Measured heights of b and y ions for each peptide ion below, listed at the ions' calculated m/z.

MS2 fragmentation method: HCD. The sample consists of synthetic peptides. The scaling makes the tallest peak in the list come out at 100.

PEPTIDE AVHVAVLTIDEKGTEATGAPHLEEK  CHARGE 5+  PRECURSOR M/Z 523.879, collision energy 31
147.113 21 y1
171.113 12 b2
276.155 19 y2
308.172 26 b3
328.174 5 y5(2+)
345.719 5 b7(2+)
376.701 48 y6(2+)
396.242 7 b8(2+)
405.198 8 y3
407.240 31 b4
412.219 4 y7(2+)
440.730 11 y8(2+)
478.277 68 b5
489.919 7 y14(3+)
491.254 22 y9(2+)
518.282 15 y4
526.772 9 y10(2+)
532.934 11 y15(3+)
571.276 64 y16(3+)
577.346 100 b6
608.971 25 y17(3+)
642.653 28 y18(3+)
655.341 15 y5
670.328 12 y13(2+)
690.430 24 b7
734.376 16 y14(2+)
752.394 67 y6
791.477 10 b8
823.431 5 y7
856.410 25 y16(2+)
880.452 23 y8
981.500 9 y9
1052.537 5 y10

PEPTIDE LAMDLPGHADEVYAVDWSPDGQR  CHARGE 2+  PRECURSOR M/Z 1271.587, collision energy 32
175.119 27 y1
185.128 14 b2
360.199 97 y3
431.196 49 b4
572.279 44 y5
659.311 46 y6
845.390 100 y7
922.914 21 y16(2+)
960.417 55 y8
999.951 80 y18(2+)
1021.477 12 b10
1056.493 25 y19(2+)
1059.485 28 y9
1130.522 42 y10
1150.520 20 b11
1249.588 18 b12
1293.586 47 y11
1392.654 20 y12
1521.697 14 y13
1636.724 24 y14
1707.761 47 y15
1998.894 36 y18

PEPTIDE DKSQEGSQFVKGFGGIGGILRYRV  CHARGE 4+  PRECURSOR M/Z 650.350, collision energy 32
118.086 1 y1
219.129 1 y3(2+)
230.114 1 b4(2+)
244.129 32 b2
274.187 1 y2
323.146 1 b6(2+)
331.161 10 b3
366.662 1 b7(2+)
430.691 3 b8(2+)
437.251 1 y3
438.774 1 y7(2+)
459.220 3 b4
467.285 2 y8(2+)
498.296 20 y14(3+)
504.225 3 b9(2+)
523.827 1 y9(2+)
531.319 6 y15(3+)
552.338 4 y10(2+)
553.759 1 b10(2+)
580.342 5 y16(3+)
580.849 18 y11(2+)
588.262 4 b5
623.028 3 y17(3+)
645.284 1 b6
652.039 4 y18(3+)
654.383 16 y12(2+)
671.046 30 y19(3+)
682.893 100 y13(2+)
714.060 24 y20(3+)
719.852 1 b13(2+)
732.316 2 b7
746.941 56 y14(2+)
756.746 11 y21(3+)
776.873 1 b15(2+)
785.757 70 y22(3+)
796.475 15 y15(2+)
860.374 5 b8
870.009 8 y16(2+)
934.039 2 y17(2+)
977.555 2 y18(2+)
1006.065 9 y19(2+)
1007.443 4 b9
1070.587 9 y20(2+)
1106.511 3 b10

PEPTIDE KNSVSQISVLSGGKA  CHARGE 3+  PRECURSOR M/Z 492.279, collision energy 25
218.150 1 y2
266.658 2 y6(2+)
332.193 8 y4
359.708 1 y8(2+)
379.214 4 b7(2+)
416.250 2 y9(2+)
419.225 17 y5
422.730 8 b8(2+)
516.278 2 b5
532.309 19 y6
631.377 8 y7
644.336 100 b6
718.409 12 y8
757.420 4 b7
831.493 3 y9
844.452 4 b8
943.521 6 b9

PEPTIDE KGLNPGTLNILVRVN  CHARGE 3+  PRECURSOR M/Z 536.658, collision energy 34
133.061 10 y1
232.129 2 y2
284.166 4 b6(2+)
299.208 2 b3
300.695 5 y5(2+)
334.690 5 b7(2+)
388.230 16 y3
413.251 15 b4
414.259 2 y7(2+)
448.253 4 b9(2+)
487.299 93 y4
504.795 6 b10(2+)
567.325 10 b6
600.383 100 y5
668.373 39 b7
688.922 4 b13(2+)
713.467 25 y6
738.456 2 b14(2+)
781.457 23 b8
827.510 21 y7
895.500 52 b9
1008.584 10 b10

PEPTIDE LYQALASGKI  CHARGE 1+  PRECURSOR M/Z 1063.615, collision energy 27
404.250 44 y4
405.213 37 b3
475.287 66 y5
476.250 100 b4
588.372 54 y6
589.334 60 b5
659.409 49 y7
660.372 62 b6
747.404 29 b7
787.467 35 y8
804.425 14 b8
932.520 35 b9
950.531 33 y9

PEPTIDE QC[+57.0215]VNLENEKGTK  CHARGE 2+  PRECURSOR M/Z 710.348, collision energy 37
147.113 29 y1
289.096 27 b2
305.182 100 y3
433.277 28 y4
676.362 83 y6
805.405 91 y7
918.489 32 y8
1032.532 33 y9
1131.600 37 y10